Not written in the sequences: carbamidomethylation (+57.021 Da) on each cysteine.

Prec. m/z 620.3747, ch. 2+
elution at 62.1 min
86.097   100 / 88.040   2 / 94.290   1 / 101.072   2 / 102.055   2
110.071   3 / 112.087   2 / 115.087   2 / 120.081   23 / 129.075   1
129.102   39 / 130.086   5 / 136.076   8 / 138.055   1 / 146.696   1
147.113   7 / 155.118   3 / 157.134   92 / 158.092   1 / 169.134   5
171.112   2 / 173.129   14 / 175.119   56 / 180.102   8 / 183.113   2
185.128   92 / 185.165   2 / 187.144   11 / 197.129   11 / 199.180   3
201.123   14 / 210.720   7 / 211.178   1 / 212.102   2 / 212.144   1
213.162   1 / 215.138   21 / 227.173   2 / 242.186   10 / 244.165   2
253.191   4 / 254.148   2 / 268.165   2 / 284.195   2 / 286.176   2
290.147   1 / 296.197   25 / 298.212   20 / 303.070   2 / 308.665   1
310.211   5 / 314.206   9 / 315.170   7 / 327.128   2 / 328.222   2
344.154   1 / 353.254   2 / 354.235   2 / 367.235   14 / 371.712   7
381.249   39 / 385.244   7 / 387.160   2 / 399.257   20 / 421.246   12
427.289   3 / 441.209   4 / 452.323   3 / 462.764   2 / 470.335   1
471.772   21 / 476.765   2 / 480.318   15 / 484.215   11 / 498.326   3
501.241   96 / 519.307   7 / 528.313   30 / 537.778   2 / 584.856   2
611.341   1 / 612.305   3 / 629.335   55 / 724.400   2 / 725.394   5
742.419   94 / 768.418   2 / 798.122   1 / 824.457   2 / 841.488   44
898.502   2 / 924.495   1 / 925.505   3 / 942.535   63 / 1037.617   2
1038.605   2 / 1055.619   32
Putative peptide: AILTVLKPNDR
How sure: firm
Mods: none
Calculated monoisotopic mass: 1238.7347 Da
Bonds covered: 9 of 10
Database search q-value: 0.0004
Precursor neutral mass: 1238.735 Da
Order taken from the database: P8-N9
Fragment ions: 86.097 = L/I immonium; 501.241 = y4+; 742.419 = y6+; 157.134 = a2+; 185.128 = b2+; 942.535 = y8+; 175.119 = y1+; 629.335 = y5+; 841.488 = y7+; 381.249 = b4-H2O+; 1055.619 = y9+; 528.313 = y9++; 296.197 = internal LTV-H2O; 471.772 = y8++; 215.138 = internal LT; 298.212 = b3+; 399.257 = b4+; 480.318 = b5-H2O+; 173.129 = internal TV-CO; 201.123 = internal TV; 421.246 = y7++; 197.129 = internal LT-H2O; 484.215 = y4-NH3+; 187.144 = internal LT-CO; 242.186 = internal LK; 314.206 = internal LTV; 315.170 = y5++; 519.307 = y9-H2O++; 371.712 = y6++; 725.394 = y6-NH3+; 310.211 = internal ILT-H2O; 925.505 = y8-NH3+; 427.289 = internal ILTV; 498.326 = b5+; 199.180 = internal IL-CO; 612.305 = y5-NH3+; 212.102 = internal PN; 387.160 = y3-NH3+; 327.128 = internal PND; 328.222 = internal ILT; 185.165 = internal VL-CO; 88.040 = D immonium; 112.087 = R-NH3 immonium; 1037.617 = y9-H2O+; 824.457 = y7-NH3+; 584.856 = y10++; 462.764 = y8-H2O++; 227.173 = internal IL; 183.113 = internal TV-H2O; 213.162 = internal VL; 470.335 = a5+; 290.147 = y2+; 158.092 = y1-NH3+

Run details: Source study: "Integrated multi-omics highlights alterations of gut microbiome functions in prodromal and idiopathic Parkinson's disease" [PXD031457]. Sample conditions: organism: human gut metagenome; material: feces. Protein digestion was performed with trypsin. Measurements were performed with Q Exactive HF as the instrument.